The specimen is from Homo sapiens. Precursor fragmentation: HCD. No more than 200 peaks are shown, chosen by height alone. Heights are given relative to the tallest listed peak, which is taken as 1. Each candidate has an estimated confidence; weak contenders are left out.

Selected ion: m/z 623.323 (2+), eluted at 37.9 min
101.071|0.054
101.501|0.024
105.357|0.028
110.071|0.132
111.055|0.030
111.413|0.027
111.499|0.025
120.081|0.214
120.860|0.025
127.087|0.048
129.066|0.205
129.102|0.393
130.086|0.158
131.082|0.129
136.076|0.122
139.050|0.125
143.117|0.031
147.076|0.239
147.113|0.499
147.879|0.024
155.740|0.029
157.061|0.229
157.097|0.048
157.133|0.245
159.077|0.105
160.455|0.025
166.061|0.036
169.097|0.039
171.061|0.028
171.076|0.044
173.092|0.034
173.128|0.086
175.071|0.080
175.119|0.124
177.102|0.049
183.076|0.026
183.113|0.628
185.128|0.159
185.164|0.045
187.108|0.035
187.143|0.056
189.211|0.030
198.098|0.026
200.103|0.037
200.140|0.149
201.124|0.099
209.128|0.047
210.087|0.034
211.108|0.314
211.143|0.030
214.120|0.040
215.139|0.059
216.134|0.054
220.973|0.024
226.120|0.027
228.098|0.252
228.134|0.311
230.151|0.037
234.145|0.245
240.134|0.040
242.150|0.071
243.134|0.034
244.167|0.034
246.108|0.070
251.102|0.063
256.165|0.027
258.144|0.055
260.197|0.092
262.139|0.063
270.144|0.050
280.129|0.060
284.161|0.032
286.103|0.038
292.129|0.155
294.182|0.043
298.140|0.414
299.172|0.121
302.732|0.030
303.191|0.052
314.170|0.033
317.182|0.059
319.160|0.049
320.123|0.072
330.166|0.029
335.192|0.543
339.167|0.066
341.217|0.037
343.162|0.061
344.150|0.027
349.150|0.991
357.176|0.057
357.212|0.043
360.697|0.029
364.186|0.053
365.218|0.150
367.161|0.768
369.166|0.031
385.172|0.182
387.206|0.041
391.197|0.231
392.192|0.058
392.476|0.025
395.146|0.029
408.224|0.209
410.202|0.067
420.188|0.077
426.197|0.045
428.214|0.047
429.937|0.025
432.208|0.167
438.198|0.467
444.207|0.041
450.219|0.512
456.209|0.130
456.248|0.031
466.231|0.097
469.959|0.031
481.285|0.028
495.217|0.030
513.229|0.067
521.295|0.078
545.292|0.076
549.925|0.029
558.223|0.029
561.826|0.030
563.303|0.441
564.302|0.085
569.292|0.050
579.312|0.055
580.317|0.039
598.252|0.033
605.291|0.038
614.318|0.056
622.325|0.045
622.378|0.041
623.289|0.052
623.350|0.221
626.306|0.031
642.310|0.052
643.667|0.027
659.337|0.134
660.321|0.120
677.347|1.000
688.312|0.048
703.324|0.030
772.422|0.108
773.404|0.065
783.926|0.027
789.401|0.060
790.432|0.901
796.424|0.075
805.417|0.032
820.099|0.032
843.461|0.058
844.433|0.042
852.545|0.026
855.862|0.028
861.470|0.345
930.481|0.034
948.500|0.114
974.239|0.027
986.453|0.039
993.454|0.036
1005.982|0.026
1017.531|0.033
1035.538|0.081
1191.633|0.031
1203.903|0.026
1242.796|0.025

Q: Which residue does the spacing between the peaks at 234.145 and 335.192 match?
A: Gap of 101.047 observed, consistent with residue mass 101.048 for threonine (T).

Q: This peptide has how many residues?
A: 12 amino acid residues.

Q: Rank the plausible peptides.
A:
#1 [-17.0265]-QVSSALNLDTSK, probability 99%

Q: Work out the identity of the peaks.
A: 147.11 (y1 +K); 234.15 (y2 +S); 335.19 (y3 +T); 450.22 (y4 +D); 563.30 (y5 +L); 677.35 (y6 +N); 790.43 (y7 +L); 861.47 (y8 +A); 948.50 (y9 +S); 1035.54 (y10 +S); 211.11 (b2 +[-17.0265]-QV); 298.14 (b3 +S); 385.17 (b4 +S); 456.21 (b5 +A); 569.29 (b6 +L); 796.42 (b8 +NL); 129.10 (y1-H2O); 130.09 (y1-NH3); 216.13 (y2-H2O); 317.18 (y3-H2O); 432.21 (y4-H2O); 545.29 (y5-H2O); 659.34 (y6-H2O); 660.32 (y6-NH3); 772.42 (y7-H2O); 773.40 (y7-NH3); 387.21 (y7-NH3++); 843.46 (y8-H2O); 930.48 (y9-H2O); 280.13 (b3-H2O); 367.16 (b4-H2O); 438.20 (b5-H2O); 183.11 (a2); 270.14 (a3); 357.18 (a4); 428.21 (a5); 614.32 (precursor-H2O++); 131.08 (int SA-CO); 147.08 (int SS-CO); 157.06 (int SS-H2O); 157.13 (int AL-CO); 159.08 (int SA); 169.10 (int VS-H2O); 175.07 (int SS); 185.13 (int AL); 187.11 (int VS); 200.14 (int LN-CO); 228.10 (int SSA-H2O); 228.13 (int LN); 246.11 (int SSA); 299.17 (int ALN); 330.17 (int LDT); 341.22 (int LNL); 343.16 (int NLD); 444.21 (int NLDT); 456.25 (int LNLD); 101.07 (immonium Q); 564.30 (y5 isotope)

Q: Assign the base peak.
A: m/z 677.347 = y6; the last 6 residues (NLDTSK), charge 1+.

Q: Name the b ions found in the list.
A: b2, b3, b4, b5, b6 and b8.

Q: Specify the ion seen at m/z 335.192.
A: m/z 335.192 is labelled y3, which refers to the last 3 residues (TSK), charge 1+.

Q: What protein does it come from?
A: Neuroblast differentiation-associated protein AHNAK (AHNAK, Q09666), residues 5601 to 5612.